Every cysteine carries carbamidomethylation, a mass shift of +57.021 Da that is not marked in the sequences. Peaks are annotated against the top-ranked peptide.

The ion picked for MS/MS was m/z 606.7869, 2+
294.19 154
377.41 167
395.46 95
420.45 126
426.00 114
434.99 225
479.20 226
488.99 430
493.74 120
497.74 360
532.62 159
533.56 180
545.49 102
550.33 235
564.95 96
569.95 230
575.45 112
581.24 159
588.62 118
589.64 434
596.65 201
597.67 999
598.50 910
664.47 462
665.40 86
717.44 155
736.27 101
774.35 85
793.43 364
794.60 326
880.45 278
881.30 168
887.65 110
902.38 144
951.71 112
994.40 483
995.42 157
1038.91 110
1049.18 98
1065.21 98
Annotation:
597.67  prec-18^2
994.40  y9
664.47  y6
793.43  y7
497.74  y9^2
880.45  y8
550.33  y5
479.20  y4
533.56  y10^2
881.30  y8 13C
995.42  y9 13C
717.44  b7-17
294.19  y2
902.38  b9-17
420.45  b4
665.40  y6 13C
774.35  b8-17
Interpretation: FANSENAGQFK
Estimated probability: 99%
Mods: none
Molecular formula: C53H77N15O18
Theoretical neutral mass: 1211.5571 Da
Error: +1.8 ppm
Cleavages seen: 8 of 10
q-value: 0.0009
Protein: RanBD1 domain-containing protein (M408DRAFT_116227, A0A0C3AYM2)
Protein positions: 141-151
Organism: Serendipita vermifera
Order not shown by the fragments: G8-Q9, F10-K11

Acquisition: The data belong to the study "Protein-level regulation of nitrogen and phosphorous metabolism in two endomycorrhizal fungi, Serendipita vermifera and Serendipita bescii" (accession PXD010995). The sample comes from Serendipita vermifera MAFF 305830. Recorded for this sample: method: 2D LC-MS/MS, LTQ Orbitrap. Proteins were subjected to digestion with trypsin. Fragment tolerance: 0.5 m/z.